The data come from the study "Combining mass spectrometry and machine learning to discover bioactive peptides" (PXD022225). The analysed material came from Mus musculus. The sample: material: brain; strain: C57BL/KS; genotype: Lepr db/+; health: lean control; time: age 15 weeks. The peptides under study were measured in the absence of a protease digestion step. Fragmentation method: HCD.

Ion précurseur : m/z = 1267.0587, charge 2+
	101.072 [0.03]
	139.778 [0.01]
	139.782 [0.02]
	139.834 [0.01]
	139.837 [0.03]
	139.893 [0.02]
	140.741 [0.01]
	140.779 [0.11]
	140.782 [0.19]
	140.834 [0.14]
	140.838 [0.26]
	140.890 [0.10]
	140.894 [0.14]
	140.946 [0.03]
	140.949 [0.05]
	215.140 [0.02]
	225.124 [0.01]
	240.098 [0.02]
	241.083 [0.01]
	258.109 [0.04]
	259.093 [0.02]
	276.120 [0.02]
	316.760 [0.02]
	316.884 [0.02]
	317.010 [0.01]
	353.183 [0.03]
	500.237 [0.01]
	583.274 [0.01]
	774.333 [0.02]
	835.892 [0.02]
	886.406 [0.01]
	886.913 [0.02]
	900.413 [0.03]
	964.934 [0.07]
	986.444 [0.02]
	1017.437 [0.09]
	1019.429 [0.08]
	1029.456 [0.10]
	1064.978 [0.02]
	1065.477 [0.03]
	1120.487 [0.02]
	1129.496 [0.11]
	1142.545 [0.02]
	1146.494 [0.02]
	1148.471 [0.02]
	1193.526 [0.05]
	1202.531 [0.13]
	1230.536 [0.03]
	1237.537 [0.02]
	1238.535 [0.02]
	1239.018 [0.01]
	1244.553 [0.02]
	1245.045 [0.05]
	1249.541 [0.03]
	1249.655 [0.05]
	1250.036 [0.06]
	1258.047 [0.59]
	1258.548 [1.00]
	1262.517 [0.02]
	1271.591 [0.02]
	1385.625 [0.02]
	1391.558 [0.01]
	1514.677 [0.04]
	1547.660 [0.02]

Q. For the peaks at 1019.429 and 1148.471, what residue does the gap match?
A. The residue matching the gap of 129.042 is glutamate (E), residue mass 129.043.

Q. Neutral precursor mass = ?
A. 2532.103 Da, obtained as 2 × (m/z − 1.00728).

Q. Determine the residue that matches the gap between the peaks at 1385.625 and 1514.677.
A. That is a gap of 129.052, so it matches glutamate (E) (residue mass 129.043).

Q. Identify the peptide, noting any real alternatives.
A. ELQETQQERENEREEEAEQE (confidence 99%)

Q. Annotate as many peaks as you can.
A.
- 1258.548: p-NH3++
- 1258.047: p-H2O++
- 1202.531: y19++
- 1129.496: b18++
- 1029.456: b16++
- 1017.437: y16++
- 1019.429: y8
- 964.934: b15++
- 1193.526: b19++
- 1514.677: b12
- 258.109: y2-H2O
- 900.413: b14++
- 1065.477: b17++ iso1
- 101.072: immonium Q
- 353.183: b3-H2O
- 835.892: b13++
- 259.093: y2-NH3
- 276.120: y2
- 1547.660: y12
- 1262.517: y10
- 1271.591: b10
- 1120.487: b18-H2O++
- 215.140: a2
- 1064.978: b17++
- 774.333: y12++
- 986.444: b8
- 1148.471: y9
- 1142.545: b9
- 1385.625: b11
- 1391.558: y11
- 225.124: b2-H2O
- 500.237: b4
- 583.274: b5-H2O

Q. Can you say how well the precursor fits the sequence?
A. Calc. m/z 1267.0497, error +7.1 ppm.

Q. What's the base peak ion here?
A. For m/z 1258.548, the assignment is p-NH3++: the whole peptide after loss of ammonia.

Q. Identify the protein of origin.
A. Neurosecretory protein VGF (Vgf, Q0VGU4), residues 353 to 372.

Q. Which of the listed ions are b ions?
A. b4, b8, b9, b10, b11, b12, b13, b14, b15, b16, b17, b18 and b19.